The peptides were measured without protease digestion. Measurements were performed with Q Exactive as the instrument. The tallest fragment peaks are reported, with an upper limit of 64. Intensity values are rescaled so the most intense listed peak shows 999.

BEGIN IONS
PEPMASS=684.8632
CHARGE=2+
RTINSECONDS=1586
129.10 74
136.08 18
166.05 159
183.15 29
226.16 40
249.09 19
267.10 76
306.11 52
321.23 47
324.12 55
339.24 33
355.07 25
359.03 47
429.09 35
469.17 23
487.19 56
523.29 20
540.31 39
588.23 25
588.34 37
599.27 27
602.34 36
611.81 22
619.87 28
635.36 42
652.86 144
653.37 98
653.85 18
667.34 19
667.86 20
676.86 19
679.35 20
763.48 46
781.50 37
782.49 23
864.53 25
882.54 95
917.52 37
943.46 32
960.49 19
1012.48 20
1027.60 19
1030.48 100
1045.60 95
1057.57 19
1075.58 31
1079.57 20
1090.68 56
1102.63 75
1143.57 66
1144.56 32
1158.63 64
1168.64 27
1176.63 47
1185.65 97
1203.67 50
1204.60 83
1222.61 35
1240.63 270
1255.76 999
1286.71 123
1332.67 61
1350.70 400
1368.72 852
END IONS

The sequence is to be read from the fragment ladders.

A neutral mass of 1367.712 Da follows from the precursor at m/z 684.8632 with charge 2+.

y-ion ladder, read starting at the C-terminus, from H2O plus a proton (19.018):
y1 166.05: +147.03 = M(+15.99)
y2 267.10: +101.05 = T
y3 324.12: +57.02 = G
y4 487.19: +163.07 = Y
y5 588.23: +101.04 = T
y 943.46: +355.23 = an unresolved gap
y 1143.57: +200.11 = tentatively L/I + S, or T + V, order unknown
y 1240.63: +97.06 = P
How far from the last y ion to MH+? 128.09 = K

b ions, from the N-terminus, starting at a proton (1.007):
b2 226.16: +225.15 = tentatively K + P, order unknown
b3 339.24: +113.08 = L/I
b5 540.31: +201.07 = tentatively N + S, order unknown
b7 781.50: +241.19 = tentatively K + L/I, order unknown
b8 882.54: +101.04 = T
b9 1045.60: +163.06 = Y
b10 1102.63: +57.03 = G
b11 1203.67: +101.04 = T
Step from the last b ion to MH+ less water: 147.04 = M(+15.99)

From b 339.24, y 943.46 and the neutral mass: 87.03 = S
From b 540.31, y 943.46 and the neutral mass: 114.04 = N

What the steps support is KPLSN[gap 241.19]TYGTM[+15.9949]; they leave the rest open. Any L could be I.

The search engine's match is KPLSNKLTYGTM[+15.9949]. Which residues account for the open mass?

The gap of 241.19 is KL, calculated 241.179.
Peptide mass: 1367.712 Da (calculated).

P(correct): 99%
Annotation: imm(Y) at 136.08 | y1 at 166.05 | b2 at 226.16 | y2-H2O at 249.09 | y2 at 267.10 | y3-H2O at 306.11 | b3-H2O at 321.23 | y3 at 324.12 | b3 at 339.24 | y4-H2O at 469.17 | y4 at 487.19 | b5-NH3 at 523.29 | b5 at 540.31 | y5 at 588.23 | b11²⁺ at 602.34 | y11-H2O²⁺ at 611.81 | precursor-CH4SO²⁺ at 652.86 | b7-H2O at 763.48 | b7 at 781.50 | b8-H2O at 864.53 | b8 at 882.54 | y8 at 943.46 | y9-H2O at 1012.48 | b9-H2O at 1027.60 | b9 at 1045.60 | y10-CH4SO at 1079.57 | b10 at 1102.63 | y10 at 1143.57 | y11-CH4SO at 1176.63 | b11-H2O at 1185.65 | b11 at 1203.67 | y11-H2O at 1222.61 | y11 at 1240.63 | precursor at 1368.72